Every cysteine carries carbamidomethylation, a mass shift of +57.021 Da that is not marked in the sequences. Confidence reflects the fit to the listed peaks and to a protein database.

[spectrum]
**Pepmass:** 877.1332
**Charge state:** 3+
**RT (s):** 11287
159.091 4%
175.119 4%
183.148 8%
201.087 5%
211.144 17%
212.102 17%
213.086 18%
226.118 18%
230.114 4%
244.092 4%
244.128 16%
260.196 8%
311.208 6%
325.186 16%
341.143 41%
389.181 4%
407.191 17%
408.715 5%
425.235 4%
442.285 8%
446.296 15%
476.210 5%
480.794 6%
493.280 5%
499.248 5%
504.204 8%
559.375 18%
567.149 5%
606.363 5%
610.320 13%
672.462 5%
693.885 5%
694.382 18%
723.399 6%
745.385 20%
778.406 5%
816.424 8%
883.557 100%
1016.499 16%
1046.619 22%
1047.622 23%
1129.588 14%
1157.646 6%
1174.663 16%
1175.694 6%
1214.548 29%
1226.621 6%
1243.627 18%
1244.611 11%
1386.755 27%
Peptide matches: {"DKYPAGIAAEINPDQYPNILSVLK": "99%"}
Mods: none | Elemental formula: C120H189N29O37 | Monoisotopic mass: 2628.3799 Da | Matched intensity: 72% | Bonds covered: 13 of 23 | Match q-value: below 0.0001 | Organism: Pseudomonas aeruginosa | Neutral mass: 2628.378 Da
Matched peaks:
- int AE, 201.087
- int NP, 212.102
- int PD, 213.086
- b2-18, 226.118
- int DQ, 244.092
- b2, 244.128
- y2, 260.196
- int INP, 325.186
- int PDQ, 341.143
- b3-18, 389.181
- b3, 407.191
- b8^2+, 408.715
- y8^2+, 442.285
- y4, 446.296
- int PDQY, 504.204
- y5, 559.375
- y6, 672.462
- y12^2+, 693.885
- b7, 745.385
- b8, 816.424
- y8, 883.557
- b10, 1016.499
- y9, 1046.619
- y9 isotope, 1047.622
- b11, 1129.588
- y10-17, 1157.646
- b12, 1243.627
- y12, 1386.755

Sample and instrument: This one is from Pseudomonas aeruginosa PAO1. Experimental condition: material: cells; medium: M9 minimal medium; time: 16 h (mid-log phase). Proteins were proteolysed with trypsin. The data come from Q Exactive.